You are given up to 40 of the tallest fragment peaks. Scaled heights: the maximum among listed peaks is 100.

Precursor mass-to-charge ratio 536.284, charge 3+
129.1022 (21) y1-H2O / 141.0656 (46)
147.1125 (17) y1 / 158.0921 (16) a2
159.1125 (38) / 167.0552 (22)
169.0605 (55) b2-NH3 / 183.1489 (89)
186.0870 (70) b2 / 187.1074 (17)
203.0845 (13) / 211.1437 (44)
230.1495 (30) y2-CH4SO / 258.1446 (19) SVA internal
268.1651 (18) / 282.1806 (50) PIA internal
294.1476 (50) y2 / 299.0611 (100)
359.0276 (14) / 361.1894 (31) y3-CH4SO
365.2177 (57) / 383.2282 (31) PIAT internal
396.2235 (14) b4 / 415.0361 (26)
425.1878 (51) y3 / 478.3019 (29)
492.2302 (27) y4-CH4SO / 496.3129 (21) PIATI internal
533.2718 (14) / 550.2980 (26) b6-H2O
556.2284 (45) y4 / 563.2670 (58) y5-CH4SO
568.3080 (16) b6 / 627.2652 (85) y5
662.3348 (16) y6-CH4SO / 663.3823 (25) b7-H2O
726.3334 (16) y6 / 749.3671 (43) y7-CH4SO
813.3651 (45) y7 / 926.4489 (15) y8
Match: ANPIATILSVAMMM(+15.99)K
Reliability: 95%
Modifications: oxidation on M14
Elemental formula: C69H123N17O20S3
Matched intensity: 63%
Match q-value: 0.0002
Protein: 3-isopropylmalate dehydrogenase (leuB, A3DHI2)
Protein's organism: Acetivibrio thermocellus
Order not fixed by the main ion series: A1-N2, P3-I4, A5-T6

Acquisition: A cellulose-degrading, methane-producing microbial consortium (SEM1b) enriched from a biogas reactor was grown on spruce cellulose and sampled over its life cycle at eight time points in triplicate flasks. Metaproteomics, with metatranscriptomics and metabolomics, was used to estimate absolute protein and RNA levels and protein-to-RNA ratios per population over time. Sample details: organism: SEM1b microbial consortium (Ruminiclostridium thermocellum, Coprothermobacter proteolyticus, Methanothermobacter thermautotrophicus and others); material: cells from culture; medium: spruce cellulose medium; time: 18 h. The peptides result from digestion with trypsin. The instrument was Q Exactive, and the fragmentation method was HCD.